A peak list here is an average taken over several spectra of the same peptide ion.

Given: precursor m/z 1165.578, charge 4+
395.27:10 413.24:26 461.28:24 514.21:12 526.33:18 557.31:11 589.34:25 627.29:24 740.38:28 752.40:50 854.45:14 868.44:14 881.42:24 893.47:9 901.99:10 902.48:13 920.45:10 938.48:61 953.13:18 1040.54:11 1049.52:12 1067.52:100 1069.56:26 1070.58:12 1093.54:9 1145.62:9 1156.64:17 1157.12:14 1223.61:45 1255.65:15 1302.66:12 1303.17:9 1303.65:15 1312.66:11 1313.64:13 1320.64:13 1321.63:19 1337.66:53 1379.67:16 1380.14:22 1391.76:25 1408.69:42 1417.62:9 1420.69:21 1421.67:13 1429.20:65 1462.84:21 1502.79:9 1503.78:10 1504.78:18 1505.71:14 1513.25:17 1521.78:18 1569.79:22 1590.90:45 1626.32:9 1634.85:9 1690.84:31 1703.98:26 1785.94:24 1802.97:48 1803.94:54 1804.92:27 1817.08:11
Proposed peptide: KPPFPATSGVWGKPTC[Carbamidomethyl]VN[Deamidated]N[Deamidated]VETLC[Carbamidomethyl]N[Deamidated]VPAILANGVEWYQNISK [good]
PTMs: carbamidomethylation on C16, deamidation on N18, deamidation on N19, carbamidomethylation on C24 and deamidation on N25; Formula: C210H320N52O64S2; Theoretical neutral mass: 4658.2825 Da; Matched intensity: 61%; Backbone bonds with an ion: 12 of 41; Stretches of unproven order: K1-N25, P27-A28, G33-V34, N39-K42
Matched peaks: 461.28 y4 | 589.34 y5 +Q | 752.40 y6 +Y | 938.48 y7 +W | 1067.52 y8 +E | 1223.61 y10 +GV | 1337.66 y11 +N | 1408.69 y12 +A | 1521.78 y13 +L | 1634.85 y14 +I | 1802.97 y16 +PA | 901.99 y16++ | 1379.67 b25++ | 1429.20 b26++ +V | 953.13 b26+++ | 1513.25 b28++ +PA | 1569.79 b29++ +I | 1626.32 b30++ +L | 920.45 y7-H2O | 1049.52 y8-H2O | 1320.64 y11-NH3 | 1503.78 y13-H2O | 1504.78 y13-NH3 | 1785.94 y16-NH3 | 893.47 y16-NH3++ | 1313.64 b24-NH3++ | 1420.69 b26-NH3++ | 395.27 int PAIL | 902.48 y16++ M+1 | 1321.63 y11-NH3 M+1 | 1803.94 y16 M+1 | 1804.92 y16 M+2

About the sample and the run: Sample species: Escherichia coli. The method of fragmentation was HCD.